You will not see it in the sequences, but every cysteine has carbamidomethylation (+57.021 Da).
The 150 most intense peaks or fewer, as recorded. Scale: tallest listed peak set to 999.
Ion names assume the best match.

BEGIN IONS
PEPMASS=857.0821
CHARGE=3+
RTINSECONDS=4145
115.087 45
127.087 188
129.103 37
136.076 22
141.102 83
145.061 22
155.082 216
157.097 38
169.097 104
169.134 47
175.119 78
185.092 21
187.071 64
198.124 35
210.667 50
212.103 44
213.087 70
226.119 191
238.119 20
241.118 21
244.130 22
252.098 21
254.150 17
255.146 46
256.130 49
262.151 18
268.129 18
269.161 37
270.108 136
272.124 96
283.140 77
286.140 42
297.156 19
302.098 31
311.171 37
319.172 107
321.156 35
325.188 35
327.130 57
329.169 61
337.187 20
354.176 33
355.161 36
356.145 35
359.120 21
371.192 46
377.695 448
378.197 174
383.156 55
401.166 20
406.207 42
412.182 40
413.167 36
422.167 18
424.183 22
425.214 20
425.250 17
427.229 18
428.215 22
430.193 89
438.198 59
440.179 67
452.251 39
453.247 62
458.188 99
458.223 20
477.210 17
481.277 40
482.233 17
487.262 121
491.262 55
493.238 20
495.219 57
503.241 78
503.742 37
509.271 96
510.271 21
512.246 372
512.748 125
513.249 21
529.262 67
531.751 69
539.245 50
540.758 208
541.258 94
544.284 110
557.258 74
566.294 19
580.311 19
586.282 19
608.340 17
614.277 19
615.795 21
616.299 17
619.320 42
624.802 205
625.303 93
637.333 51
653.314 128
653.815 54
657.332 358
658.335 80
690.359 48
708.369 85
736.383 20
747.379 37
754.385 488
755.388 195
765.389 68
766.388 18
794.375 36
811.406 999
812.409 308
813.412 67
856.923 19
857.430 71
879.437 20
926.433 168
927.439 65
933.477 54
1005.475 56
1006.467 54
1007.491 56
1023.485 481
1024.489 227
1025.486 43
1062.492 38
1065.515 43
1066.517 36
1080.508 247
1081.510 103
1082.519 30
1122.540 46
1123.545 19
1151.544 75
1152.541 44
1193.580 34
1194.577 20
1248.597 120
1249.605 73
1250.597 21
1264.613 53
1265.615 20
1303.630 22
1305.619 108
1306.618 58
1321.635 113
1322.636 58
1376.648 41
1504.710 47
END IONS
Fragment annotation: none made
Assignment: unidentified

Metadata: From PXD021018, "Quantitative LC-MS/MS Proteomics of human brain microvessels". The sample under study is from Homo sapiens. The sample: material: brain microvessels; extract: tryptic peptides (FASP). Enzyme used for proteolysis: trypsin. Acquisition: HCD on Q Exactive HF.